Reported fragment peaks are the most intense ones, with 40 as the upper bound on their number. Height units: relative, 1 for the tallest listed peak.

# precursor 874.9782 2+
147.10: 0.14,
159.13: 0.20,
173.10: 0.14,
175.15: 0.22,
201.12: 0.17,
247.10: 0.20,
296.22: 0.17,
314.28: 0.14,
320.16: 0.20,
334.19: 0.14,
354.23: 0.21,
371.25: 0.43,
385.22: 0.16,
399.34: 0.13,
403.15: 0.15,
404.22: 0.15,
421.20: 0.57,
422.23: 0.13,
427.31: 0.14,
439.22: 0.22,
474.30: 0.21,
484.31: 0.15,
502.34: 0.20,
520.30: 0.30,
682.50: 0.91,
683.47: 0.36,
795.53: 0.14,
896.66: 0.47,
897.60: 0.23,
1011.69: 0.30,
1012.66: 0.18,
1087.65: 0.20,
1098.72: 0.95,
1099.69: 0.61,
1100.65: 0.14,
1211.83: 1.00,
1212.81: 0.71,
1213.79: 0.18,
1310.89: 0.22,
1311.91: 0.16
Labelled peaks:
- 371.25: y3 +PVR
- 484.31: y4 +L
- 682.50: y6 +PT
- 795.53: y7 +L
- 896.66: y8 +T
- 1011.69: y9 +D
- 1098.72: y10 +S
- 1211.83: y11 +L
- 1310.89: y12 +V
- 439.22: b4
- 354.23: y3-NH3
- 320.16: b3-H2O
- 421.20: b4-H2O
- 520.30: b5-H2O
- 147.10: a2
- 175.15: b2 or y1
- 422.23: b4-H2O 13C
- 683.47: y6 13C
- 897.60: y8 13C
- 1012.66: y9 13C
- 1099.69: y10 13C
- 1212.81: y11 13C
- 1311.91: y12 13C
Likeliest peptide: SSYTVLSDTLPTLPVR (confidence 99%)
Modified residues: none
Calculated monoisotopic mass: 1747.9356 Da
Error: +3.6 ppm
Matched intensity: 76%
Backbone bonds with an ion: 9 of 15
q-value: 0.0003
Source protein: Enoyl-CoA hydratase/Enoyl-CoA isomerase/3-hydroxyacyl-CoA dehydrogenase, putative (28H13.415, Q586V7)
Taxon: Trypanosoma brucei
Order not fixed by the main ion series: S1-T4, P11-T12, P14-R16

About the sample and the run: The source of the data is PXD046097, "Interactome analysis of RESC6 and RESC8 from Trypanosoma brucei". Species of origin: Trypanosoma brucei. Recorded for this sample: strain: procyclic form 29-13; material: mitochondrial extract; extract: streptavidin pulldown of biotinylated proteins; genotype: RESC6-TurboID, RESC14 RNAi. Digestion was done with trypsin. Setup: Orbitrap Fusion Lumos, HCD. Fragment m/z values are accurate only to about 0.5.